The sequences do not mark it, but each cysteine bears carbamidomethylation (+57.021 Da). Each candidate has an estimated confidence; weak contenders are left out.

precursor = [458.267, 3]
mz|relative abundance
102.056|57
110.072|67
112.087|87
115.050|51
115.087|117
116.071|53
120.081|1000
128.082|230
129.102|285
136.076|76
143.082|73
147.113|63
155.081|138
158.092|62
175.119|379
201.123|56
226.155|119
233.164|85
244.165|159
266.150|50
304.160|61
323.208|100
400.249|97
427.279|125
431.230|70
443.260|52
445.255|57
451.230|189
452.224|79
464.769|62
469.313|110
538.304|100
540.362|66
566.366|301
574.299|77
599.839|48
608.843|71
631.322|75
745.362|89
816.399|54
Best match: (+27.99)-RLFEGNALLRR (low)
Annotated peaks:
ion	m/z
immonium E	102.06
immonium R-NH3	112.09
immonium F	120.08
y1-NH3+	158.09
y1+	175.12
y7++	400.25
y3-NH3+	427.28
b3+	445.26
y8++	464.77
y9++	538.30
y4-NH3+	540.36
b4+	574.30
b10++	599.84
b5+	631.32
b6+	745.36
b7+	816.40

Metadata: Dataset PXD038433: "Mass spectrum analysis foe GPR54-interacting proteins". The specimen is from Mus musculus. Anti-Gpr54 co-IP from RAW264.7 whole-cell lysates; on-bead urea/DTT/iodoacetamide, trypsin digestion; nanoLC C18 (15 cm MagicC18) 100 min acetonitrile gradient; Q Exactive data-dependent top-10 MS/MS; Proteome Discoverer label-free search. Recorded for this sample: strain: RAW264.7; material: macrophage cell line whole-cell lysate; time: 20 minutes; extract: anti-Gpr54 immunoprecipitation, on-bead tryptic digest. Proteolysis: trypsin. Acquisition details: instrument Q Exactive, fragmentation HCD.